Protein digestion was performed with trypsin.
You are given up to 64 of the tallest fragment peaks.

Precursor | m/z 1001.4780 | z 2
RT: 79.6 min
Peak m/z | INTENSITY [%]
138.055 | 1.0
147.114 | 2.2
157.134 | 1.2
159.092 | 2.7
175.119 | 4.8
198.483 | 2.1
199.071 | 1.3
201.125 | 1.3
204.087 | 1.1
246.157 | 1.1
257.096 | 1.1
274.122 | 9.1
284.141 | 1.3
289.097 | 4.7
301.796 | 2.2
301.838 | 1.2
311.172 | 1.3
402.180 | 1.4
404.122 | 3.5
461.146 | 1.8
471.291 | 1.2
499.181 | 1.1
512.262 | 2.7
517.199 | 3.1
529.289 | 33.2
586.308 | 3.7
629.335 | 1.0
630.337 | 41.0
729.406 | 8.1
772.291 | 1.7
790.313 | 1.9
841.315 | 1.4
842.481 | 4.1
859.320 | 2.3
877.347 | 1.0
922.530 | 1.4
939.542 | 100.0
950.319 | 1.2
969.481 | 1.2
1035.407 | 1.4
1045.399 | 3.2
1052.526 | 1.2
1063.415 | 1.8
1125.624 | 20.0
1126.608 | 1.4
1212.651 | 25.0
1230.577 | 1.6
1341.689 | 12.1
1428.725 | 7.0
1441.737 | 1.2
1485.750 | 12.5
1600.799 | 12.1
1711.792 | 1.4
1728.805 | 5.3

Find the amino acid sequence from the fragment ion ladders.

At charge 2+, a precursor m/z of 1001.4780 gives a neutral mass of 2000.941 Da.

y series, C-terminal end first, starting from the mass of water plus a proton (19.018):
y1 175.119: +156.101 = R
y2 246.157: +71.038 = A
y4 529.289: +283.132 = a gap, perhaps P + W
y5 630.337: +101.048 = T
y6 729.406: +99.069 = V
y7 842.481: +113.075 = L/I
y8 939.542: +97.061 = P
y9 1125.624: +186.082 = W
y10 1212.651: +87.027 = S
y11 1341.689: +129.038 = E
y12 1428.725: +87.036 = S
y13 1485.750: +57.025 = G
How far from the last y ion to MH+? 516.20 = an unread stretch

Take a proton (1.007) as the start and read the b series from the N-terminus:
b2 274.122: +273.115 = a gap, perhaps C(+57.02) + L/I, or S + W
b3 402.180: +128.058 = Q
b? 790.313: +388.133 = an unread stretch
b? 877.347: +87.034 = S
b? 1063.415: +186.068 = W

Joining the ladders at b 402.180 and y 1485.750: 115.03 = D

These steps get as far as [273.115]QDGSESWPLVT[283.132]AR, leaving the gaps open. Leu and Ile weigh the same, so both are written L.

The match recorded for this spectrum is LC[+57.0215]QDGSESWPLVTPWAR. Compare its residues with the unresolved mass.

LC[+57.0215] accounts for the 273.115 gap (calc. 273.115).
PW accounts for the 283.132 gap (calc. 283.132).
Whole peptide: calculated 2000.941 Da, measured 2000.941.

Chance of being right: 99%
Ions assigned: 159.092 immonium W | 175.119 y1 | 201.125 int(VT) | 246.157 y2 | 274.122 b2 | 284.141 int(WP) | 289.097 int(C[+57.0215]Q) | 402.180 b3 | 404.122 int(C[+57.0215]QD) | 461.146 int(C[+57.0215]QDG) | 512.262 y4-17 | 529.289 y4 | 630.337 y5 | 729.406 y6 | 772.291 b7-18 | 790.313 b7 | 842.481 y7 | 859.320 b8-18 | 877.347 b8 | 939.542 y8 | 1045.399 b9-18 | 1063.415 b9 | 1125.624 y9 | 1212.651 y10 | 1341.689 y11 | 1428.725 y12 | 1485.750 y13 | 1600.799 y14 | 1711.792 y15-17